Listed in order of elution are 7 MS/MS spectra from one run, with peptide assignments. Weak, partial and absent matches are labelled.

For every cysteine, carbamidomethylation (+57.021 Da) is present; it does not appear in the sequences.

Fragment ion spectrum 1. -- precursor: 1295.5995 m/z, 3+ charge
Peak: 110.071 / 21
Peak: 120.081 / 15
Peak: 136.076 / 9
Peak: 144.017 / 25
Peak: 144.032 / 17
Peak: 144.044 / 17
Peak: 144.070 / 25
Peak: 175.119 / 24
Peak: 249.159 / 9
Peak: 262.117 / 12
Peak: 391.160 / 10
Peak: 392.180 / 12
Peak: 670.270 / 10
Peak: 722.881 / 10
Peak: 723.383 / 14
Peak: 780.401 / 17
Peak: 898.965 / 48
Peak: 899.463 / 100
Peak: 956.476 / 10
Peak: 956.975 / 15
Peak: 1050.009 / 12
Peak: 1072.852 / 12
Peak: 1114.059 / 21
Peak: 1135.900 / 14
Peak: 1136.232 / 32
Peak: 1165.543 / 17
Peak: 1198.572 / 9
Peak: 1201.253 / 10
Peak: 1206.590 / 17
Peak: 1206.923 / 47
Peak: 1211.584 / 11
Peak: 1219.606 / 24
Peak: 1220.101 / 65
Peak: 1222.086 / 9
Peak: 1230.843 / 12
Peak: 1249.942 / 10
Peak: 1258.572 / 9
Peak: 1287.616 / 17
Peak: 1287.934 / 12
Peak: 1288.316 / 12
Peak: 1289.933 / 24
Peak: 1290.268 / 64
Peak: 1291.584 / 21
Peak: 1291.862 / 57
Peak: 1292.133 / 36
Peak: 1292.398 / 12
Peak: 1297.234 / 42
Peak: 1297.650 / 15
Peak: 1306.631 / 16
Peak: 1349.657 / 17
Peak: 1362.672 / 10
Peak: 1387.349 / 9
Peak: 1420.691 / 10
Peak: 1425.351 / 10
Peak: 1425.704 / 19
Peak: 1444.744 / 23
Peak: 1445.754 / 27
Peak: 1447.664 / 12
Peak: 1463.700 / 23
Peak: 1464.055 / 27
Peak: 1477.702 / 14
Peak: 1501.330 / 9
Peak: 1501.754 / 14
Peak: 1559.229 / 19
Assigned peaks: 175.119 (y1 +R), 780.401 (y6), 899.463 (y16²⁺), 956.975 (y17²⁺ +N[+0.9840]), 1050.009 (y19²⁺ +GE), 1114.059 (y20²⁺ +K), 1220.101 (y22²⁺ +PD), 1362.672 (y25²⁺ +LGD), 392.180 (b3 +IYD), 670.270 (b5 +YD), 1219.606 (y11-H2O), 1211.584 (y22-NH3²⁺), 249.159 (a2), 1289.933 (p-NH3³⁺), 110.071 (immonium H), 120.081 (immonium F), 136.076 (immonium Y), 1290.268 (p-NH3³⁺ 13C)
Top candidate: IYDYDVYNDLGDPDKGEN[+0.9840]HARPVLGGN[+0.9840]DTFPYPR
Probability: 85%
Runners-up: anything else (confidence 15%)
Elemental formula: C173H246N44O59 | Intensity explained: 35% | Bonds covered: 10 of 33 | Observed mass: 3883.777 Da | Stretches of unproven order: I1-D3, Y4-D5, V6-D9, L10-D12, P13-D14, G16-E17, H19-D28, T29-P33

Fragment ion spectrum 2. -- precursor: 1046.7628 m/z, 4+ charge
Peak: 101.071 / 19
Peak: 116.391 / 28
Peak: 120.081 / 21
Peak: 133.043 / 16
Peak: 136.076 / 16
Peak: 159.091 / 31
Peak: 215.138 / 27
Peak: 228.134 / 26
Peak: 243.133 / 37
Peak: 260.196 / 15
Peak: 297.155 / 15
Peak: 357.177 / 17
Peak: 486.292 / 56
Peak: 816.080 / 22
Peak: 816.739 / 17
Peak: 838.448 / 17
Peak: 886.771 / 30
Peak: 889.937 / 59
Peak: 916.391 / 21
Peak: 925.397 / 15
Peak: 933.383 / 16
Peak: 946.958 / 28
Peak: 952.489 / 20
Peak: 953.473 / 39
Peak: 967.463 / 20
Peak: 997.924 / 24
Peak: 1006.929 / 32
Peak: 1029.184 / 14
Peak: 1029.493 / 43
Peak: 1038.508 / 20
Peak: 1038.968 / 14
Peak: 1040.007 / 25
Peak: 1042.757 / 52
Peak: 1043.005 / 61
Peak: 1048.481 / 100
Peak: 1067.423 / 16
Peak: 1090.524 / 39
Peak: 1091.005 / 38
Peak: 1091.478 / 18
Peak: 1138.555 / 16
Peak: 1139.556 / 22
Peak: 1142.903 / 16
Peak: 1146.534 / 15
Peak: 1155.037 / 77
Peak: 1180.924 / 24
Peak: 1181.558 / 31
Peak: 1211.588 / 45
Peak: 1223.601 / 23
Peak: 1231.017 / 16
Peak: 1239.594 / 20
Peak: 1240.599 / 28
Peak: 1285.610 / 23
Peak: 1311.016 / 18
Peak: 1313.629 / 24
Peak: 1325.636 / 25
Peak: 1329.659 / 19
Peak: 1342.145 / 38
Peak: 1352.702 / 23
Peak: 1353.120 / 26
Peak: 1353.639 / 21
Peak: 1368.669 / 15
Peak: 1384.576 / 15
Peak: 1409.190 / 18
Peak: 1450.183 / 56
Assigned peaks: 260.196 (y2 +LK), 486.292 (y4 +PE), 838.448 (y7 +SQH), 953.473 (y8 +N[+0.9840]), 1139.556 (y9 +W), 1240.599 (y10 +T), 1368.669 (y11 +Q), 1223.601 (y21²⁺), 816.080 (y21³⁺), 1329.659 (y23²⁺ +PD), 886.771 (y23³⁺), 967.463 (y25³⁺ +LE), 1029.184 (y27³⁺ +NA), 1142.903 (y30³⁺ +NNL), 228.134 (b2 +LN), 357.177 (b3 +E), 101.071 (immonium Q), 133.043 (immonium C(cam)), 159.091 (immonium W)
Top candidate: LNECQLNNLNALEPDHRVESEGGLIQTWN[+0.9840]SQHPELK
Probability: 85%
Runners-up: anything else (confidence 15%)
Elemental formula: C178H279N53O62S | Intensity explained: 25% | Bonds covered: 14 of 35 | Observed mass: 4183.022 Da | Stretches of unproven order: L1-N2, C4-L6, N7-L9, N10-A11, L12-E13, P14-D15, H16-I25, S30-H32, P33-E34, L35-K36

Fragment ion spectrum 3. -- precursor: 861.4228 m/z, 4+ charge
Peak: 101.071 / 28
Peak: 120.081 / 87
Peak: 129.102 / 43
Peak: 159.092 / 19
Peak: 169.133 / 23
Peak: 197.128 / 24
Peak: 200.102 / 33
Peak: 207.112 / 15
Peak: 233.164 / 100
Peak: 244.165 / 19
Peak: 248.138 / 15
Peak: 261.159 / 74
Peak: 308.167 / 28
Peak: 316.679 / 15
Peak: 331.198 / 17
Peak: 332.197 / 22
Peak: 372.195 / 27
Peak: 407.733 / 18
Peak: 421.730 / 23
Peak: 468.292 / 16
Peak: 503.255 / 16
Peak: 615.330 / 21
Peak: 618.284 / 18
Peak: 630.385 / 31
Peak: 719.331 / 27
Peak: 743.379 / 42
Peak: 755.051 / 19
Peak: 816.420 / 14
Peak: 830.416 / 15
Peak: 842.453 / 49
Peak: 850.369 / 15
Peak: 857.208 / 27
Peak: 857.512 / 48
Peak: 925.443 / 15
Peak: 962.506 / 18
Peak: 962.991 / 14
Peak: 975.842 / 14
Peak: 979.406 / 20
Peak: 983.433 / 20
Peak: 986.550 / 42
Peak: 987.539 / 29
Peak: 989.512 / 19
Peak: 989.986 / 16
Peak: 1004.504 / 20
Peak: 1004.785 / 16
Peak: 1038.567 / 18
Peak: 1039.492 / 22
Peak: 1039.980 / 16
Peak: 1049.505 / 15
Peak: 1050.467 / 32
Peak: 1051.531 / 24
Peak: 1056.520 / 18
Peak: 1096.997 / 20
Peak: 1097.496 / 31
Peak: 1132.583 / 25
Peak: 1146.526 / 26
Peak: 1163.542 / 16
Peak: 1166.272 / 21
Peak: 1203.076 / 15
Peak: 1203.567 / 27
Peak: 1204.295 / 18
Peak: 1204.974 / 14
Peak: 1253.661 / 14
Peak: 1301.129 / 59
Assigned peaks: 1039.492 (y17²⁺), 1096.997 (y18²⁺ +D), 1146.526 (y19²⁺ +V), 1203.076 (y20²⁺ +L), 1301.129 (y22²⁺ +PV), 468.292 (b4), 615.330 (b5 +M[+15.9949]), 308.167 (b5²⁺), 743.379 (b6 +Q), 372.195 (b6²⁺), 842.453 (b7 +V), 421.730 (b7²⁺), 1038.567 (b9 +PV), 129.102 (y1-H2O), 101.071 (immonium Q), 159.092 (immonium W), 1097.496 (y18²⁺ 13C), 1203.567 (y20²⁺ 13C)
Top candidate: RTPLM[+15.9949]QVPVLVDLN[+0.9840]GNHLWVNCEQQYSSK
Probability: 50%
Runners-up: RTPLM[+15.9949]QVPVLVDLNGN[+0.9840]HLWVNCEQQYSSK (confidence 10%); RTPLM[+15.9949]QVPVLVDLNGNHLWVN[+0.9840]CEQQYSSK (confidence 5%); anything else (confidence 35%)
The site of the modification is ambiguous.
Observed mass: 3441.662 Da

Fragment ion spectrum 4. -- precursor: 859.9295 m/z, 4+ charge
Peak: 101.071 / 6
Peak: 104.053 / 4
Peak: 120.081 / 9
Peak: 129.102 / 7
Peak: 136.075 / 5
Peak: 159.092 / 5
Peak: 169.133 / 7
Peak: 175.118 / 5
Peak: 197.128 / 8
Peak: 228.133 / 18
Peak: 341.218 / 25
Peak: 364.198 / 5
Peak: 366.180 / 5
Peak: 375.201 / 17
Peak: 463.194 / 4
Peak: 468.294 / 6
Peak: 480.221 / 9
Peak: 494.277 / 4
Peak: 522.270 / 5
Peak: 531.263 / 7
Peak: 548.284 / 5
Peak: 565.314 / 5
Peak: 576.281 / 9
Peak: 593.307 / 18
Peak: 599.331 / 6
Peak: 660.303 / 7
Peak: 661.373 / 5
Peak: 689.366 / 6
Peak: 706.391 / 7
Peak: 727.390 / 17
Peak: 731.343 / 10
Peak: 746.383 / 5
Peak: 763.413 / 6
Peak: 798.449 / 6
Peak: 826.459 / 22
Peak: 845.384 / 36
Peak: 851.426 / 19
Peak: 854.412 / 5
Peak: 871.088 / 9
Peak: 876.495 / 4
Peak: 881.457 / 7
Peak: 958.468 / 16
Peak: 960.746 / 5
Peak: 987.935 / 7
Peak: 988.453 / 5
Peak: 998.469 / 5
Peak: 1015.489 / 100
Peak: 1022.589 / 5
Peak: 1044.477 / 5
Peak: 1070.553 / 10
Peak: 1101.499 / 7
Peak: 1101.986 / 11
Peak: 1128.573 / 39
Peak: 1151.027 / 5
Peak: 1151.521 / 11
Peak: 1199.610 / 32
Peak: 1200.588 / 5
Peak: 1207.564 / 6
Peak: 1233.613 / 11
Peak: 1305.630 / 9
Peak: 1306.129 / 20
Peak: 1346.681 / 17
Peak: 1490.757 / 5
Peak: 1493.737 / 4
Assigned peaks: 987.935 (y16²⁺), 1044.477 (y17²⁺ +L), 1101.986 (y18²⁺ +D), 1151.521 (y19²⁺ +V), 1306.129 (y22²⁺ +PVL), 871.088 (y22³⁺), 468.294 (b4), 599.331 (b5 +M), 727.390 (b6 +Q), 364.198 (b6²⁺), 826.459 (b7 +V), 1022.589 (b9 +PV), 129.102 (y1-H2O), 731.343 (y6-H2O), 366.180 (y6-H2O²⁺), 101.071 (immonium Q), 104.053 (immonium M), 136.075 (immonium Y), 159.092 (immonium W)
Top candidate: RTPLMQVPVLVDLN[+0.9840]GN[+0.9840]HLWVNCEQHYSSK
Probability: 40%
Runners-up: RTPLMQVPVLVDLN[+0.9840]GNHLWVN[+0.9840]CEQHYSSK (confidence 25%); RTPLMQVPVLVDLN[+0.9840]GNHLWVNCEQ[+0.9840]HYSSK (confidence 10%); RTPLMQVPVLVDLNGN[+0.9840]HLWVN[+0.9840]CEQHYSSK (confidence 5%); anything else (confidence 20%)
The site of the modification is ambiguous.
Observed mass: 3435.689 Da

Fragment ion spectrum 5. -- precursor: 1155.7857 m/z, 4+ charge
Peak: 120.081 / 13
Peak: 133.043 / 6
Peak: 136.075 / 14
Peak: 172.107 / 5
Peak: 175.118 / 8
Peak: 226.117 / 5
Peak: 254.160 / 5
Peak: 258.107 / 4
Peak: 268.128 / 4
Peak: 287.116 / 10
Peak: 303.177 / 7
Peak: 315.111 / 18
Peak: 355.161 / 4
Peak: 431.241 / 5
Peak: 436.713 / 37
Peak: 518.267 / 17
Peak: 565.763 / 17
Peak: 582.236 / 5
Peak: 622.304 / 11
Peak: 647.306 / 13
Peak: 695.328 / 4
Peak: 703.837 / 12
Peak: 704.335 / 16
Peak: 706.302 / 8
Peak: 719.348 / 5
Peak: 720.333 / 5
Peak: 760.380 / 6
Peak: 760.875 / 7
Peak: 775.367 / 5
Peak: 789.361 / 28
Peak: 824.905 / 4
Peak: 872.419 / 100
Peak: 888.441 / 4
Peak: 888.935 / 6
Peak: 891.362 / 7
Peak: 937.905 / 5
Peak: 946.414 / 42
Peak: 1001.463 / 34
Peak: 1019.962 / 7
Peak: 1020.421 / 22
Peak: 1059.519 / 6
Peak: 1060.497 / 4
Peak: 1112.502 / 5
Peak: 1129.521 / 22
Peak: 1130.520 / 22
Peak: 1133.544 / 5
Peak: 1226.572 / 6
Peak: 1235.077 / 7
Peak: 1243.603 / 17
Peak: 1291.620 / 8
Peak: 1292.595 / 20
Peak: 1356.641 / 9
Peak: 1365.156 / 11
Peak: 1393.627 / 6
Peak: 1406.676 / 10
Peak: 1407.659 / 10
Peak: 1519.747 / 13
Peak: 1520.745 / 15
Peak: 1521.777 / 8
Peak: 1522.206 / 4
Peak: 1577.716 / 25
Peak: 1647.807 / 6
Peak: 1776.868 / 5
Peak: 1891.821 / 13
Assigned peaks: 175.118 (y1 +R), 303.177 (y2 +Q), 518.267 (y4 +SQ), 647.306 (y5 +E), 775.367 (y6 +Q), 872.419 (y7 +P), 436.713 (y7²⁺), 1129.521 (y9 +QE), 1292.595 (y10 +Y), 1393.627 (y11 +T), 1577.716 (y13 +PS), 789.361 (y13²⁺), 1891.821 (y16 +PGC), 946.414 (y16²⁺), 254.160 (b2 +RP), 719.348 (b6), 1130.520 (b10), 565.763 (b10²⁺), 1243.603 (b11 +I), 622.304 (b11²⁺), 1406.676 (b12 +Y), 703.837 (b12²⁺), 1519.747 (b13 +I), 760.380 (b13²⁺), 1647.807 (b14 +Q), 888.441 (b15²⁺ +Q), 1059.519 (b19²⁺), 1235.077 (b22²⁺ +FGM[+15.9949]), 1291.620 (b23²⁺ +I), 1365.156 (b24²⁺ +F), 1522.206 (b27²⁺ +PGC), 937.905 (y16-NH3²⁺), 1112.502 (b10-H2O), 1226.572 (b11-NH3), 695.328 (b12-NH3²⁺), 1356.641 (b24-NH3²⁺), 226.117 (internal PQ), 258.107 (internal QE), 315.111 (internal PGC), 355.161 (internal PQE), 706.302 (internal PSTYQE), 120.081 (immonium F), 133.043 (immonium C(cam)), 136.075 (immonium Y), 704.335 (b12²⁺ 13C), 760.875 (b13²⁺ 13C), 888.935 (b15²⁺ 13C), 1520.745 (b13 13C)
Top candidate: RPSYTNGPQEIYIQQGN[+0.9840]GIFGM[+15.9949]IFPGCPSTYQEPQESQQR
Probability: 90%
Elemental formula: C201H299N55O67S2 | Intensity explained: 82% | Bonds covered: 22 of 39 | Observed mass: 4619.114 Da | Stretches of unproven order: R1-P2, S3-N6, G7-E10, G16-I19, F20-M22, P25-C27, P28-S29, Q32-E33, S37-Q38

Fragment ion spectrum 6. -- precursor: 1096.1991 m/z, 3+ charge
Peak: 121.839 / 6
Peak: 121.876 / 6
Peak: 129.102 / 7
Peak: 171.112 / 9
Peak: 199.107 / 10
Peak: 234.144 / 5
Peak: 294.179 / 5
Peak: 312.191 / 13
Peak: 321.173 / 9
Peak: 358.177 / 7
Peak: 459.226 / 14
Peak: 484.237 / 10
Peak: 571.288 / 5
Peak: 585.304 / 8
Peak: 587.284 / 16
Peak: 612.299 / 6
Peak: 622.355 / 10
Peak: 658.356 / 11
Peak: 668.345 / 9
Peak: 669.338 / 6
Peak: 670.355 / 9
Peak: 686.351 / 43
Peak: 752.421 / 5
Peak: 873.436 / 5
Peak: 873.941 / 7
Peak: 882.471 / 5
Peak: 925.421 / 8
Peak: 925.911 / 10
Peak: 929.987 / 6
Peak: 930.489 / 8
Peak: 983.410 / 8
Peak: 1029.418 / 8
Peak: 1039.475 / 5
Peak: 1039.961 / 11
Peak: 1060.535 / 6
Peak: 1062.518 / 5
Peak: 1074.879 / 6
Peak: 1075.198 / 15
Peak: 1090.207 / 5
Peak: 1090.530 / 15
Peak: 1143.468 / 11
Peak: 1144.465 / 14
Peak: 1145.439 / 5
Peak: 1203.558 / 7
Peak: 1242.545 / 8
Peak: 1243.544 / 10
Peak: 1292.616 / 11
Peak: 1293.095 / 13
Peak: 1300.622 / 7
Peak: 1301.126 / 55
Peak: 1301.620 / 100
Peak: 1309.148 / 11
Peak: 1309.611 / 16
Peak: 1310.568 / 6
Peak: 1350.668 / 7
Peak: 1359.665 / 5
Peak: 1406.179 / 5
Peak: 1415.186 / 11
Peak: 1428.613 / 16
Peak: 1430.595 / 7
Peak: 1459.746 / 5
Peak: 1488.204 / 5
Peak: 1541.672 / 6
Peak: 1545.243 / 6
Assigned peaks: 234.144 (y2 +SK), 321.173 (y3 +S), 484.237 (y4 +Y), 612.299 (y5 +Q), 1029.418 (y8 +CEQ), 1143.468 (y9 +N), 1242.545 (y10 +V), 1428.613 (y11 +W), 925.421 (y15²⁺), 1039.475 (y17²⁺ +LN[+0.9840]), 1301.126 (y22²⁺), 1350.668 (y23²⁺ +V), 1488.204 (y25²⁺ +M[+15.9949]Q), 1062.518 (y27³⁺ +PL), 199.107 (b2 +TP), 312.191 (b3 +L), 459.226 (b4 +M[+15.9949]), 587.284 (b5 +Q), 686.351 (b6 +V), 882.471 (b8 +PV), 873.436 (b16²⁺), 929.987 (b17²⁺ +L), 129.102 (y1-H2O), 1292.616 (y22-NH3²⁺), 1406.179 (y24-NH3²⁺), 294.179 (b3-H2O), 622.355 (b6-CH4SO), 668.345 (b6-H2O), 171.112 (a2), 658.356 (a6), 1090.207 (p-H2O³⁺), 1090.530 (p-NH3³⁺), 358.177 (internal PLM[+15.9949]), 585.304 (internal PLM[+15.9949]QV), 873.941 (b16²⁺ 13C), 930.489 (b17²⁺ 13C), 1144.465 (y9 13C), 1243.544 (y10 13C), 1301.620 (y22²⁺ 13C)
Top candidate: TPLM[+15.9949]QVPVLVDLN[+0.9840]GNHLWVNCEQQYSSK
Probability: 80%
Runners-up: TPLM[+15.9949]QVPVLVDLNGN[+0.9840]HLWVNCEQQYSSK (confidence 20%)
The site of the modification is ambiguous.
Observed mass: 3285.575 Da

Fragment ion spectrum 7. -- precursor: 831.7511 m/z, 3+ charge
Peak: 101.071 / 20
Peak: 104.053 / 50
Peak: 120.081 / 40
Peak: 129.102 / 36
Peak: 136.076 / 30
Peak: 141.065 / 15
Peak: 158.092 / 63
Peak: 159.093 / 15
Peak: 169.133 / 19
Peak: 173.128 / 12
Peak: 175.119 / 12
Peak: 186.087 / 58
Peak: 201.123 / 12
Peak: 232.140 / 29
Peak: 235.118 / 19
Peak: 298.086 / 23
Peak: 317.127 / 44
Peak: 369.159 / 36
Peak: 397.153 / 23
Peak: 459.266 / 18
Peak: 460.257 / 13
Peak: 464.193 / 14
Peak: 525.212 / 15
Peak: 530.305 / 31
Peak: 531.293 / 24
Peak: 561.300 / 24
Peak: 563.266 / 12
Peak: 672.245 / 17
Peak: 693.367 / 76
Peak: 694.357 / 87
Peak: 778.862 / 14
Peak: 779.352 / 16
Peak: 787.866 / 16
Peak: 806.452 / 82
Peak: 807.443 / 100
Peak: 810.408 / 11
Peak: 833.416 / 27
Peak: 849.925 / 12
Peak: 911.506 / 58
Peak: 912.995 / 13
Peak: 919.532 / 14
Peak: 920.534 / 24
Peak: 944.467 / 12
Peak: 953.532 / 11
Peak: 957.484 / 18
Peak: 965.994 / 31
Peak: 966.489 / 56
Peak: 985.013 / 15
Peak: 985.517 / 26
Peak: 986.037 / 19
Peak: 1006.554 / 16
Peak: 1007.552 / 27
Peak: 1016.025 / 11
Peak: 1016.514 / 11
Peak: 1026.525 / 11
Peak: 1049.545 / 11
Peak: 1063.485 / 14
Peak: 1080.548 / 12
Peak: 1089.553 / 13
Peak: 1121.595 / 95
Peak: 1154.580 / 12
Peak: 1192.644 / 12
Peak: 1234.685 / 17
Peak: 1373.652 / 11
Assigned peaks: 175.119 (y1 +R), 232.140 (y2 +G), 459.266 (y4 +LN), 530.305 (y5 +A), 693.367 (y6 +Y), 806.452 (y7 +I), 919.532 (y8 +I), 1121.595 (y10 +N[+0.9840]S), 561.300 (y10²⁺), 1192.644 (y11 +A), 965.994 (y17²⁺), 1154.580 (y20²⁺ +MFV), 186.087 (b2 +NA), 317.127 (b3 +M), 464.193 (b4 +F), 563.266 (b5 +V), 957.484 (y17-NH3²⁺), 1080.548 (y19-NH3²⁺), 158.092 (a2), 173.128 (internal SI-CO), 201.123 (internal SI), 235.118 (internal PH), 104.053 (immonium M), 120.081 (immonium F), 136.076 (immonium Y), 966.489 (y17²⁺ 13C)
Top candidate: NAMFVPHYNLNAN[+0.9840]SIIYALNGR
Probability: 50%
Runners-up: NAMFVPHYNLNANSIIYALN[+0.9840]GR (confidence 5%); anything else (confidence 45%)
The site of the modification is ambiguous.
Observed mass: 2492.231 Da

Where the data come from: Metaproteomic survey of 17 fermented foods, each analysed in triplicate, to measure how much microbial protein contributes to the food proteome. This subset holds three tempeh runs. Experimental condition: material: tempeh; extract: SDS lysate, S-Trap tryptic peptides. Protease for the digest: trypsin. Instrument: Orbitrap Exploris 480; fragmentation: HCD.